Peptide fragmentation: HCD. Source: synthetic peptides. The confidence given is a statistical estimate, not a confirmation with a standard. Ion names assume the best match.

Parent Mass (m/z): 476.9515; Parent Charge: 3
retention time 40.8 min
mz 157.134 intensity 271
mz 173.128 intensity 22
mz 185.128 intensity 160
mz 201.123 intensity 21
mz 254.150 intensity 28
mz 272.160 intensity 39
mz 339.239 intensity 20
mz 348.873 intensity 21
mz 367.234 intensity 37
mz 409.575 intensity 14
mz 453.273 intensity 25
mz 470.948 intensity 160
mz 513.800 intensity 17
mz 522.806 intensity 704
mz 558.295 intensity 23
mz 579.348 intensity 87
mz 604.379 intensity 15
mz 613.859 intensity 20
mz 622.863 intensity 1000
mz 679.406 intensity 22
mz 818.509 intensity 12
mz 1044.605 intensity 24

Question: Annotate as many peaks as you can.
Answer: [(157.13, "a2"), (173.13, "int LS-CO"), (185.13, "b2"), (201.12, "int LS"), (254.15, "b3-H2O"), (272.16, "b3"), (367.23, "b4-H2O"), (453.27, "y12³⁺"), (470.95, "p-H2O³⁺"), (513.80, "y9-H2O²⁺"), (522.81, "y9²⁺"), (579.35, "y10²⁺"), (604.38, "y5"), (613.86, "y11-H2O²⁺"), (622.86, "y11²⁺"), (679.41, "y12²⁺"), (818.51, "y7"), (1044.61, "y9")]

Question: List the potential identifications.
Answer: ALSLPETLTSKIR [very strong, 99%]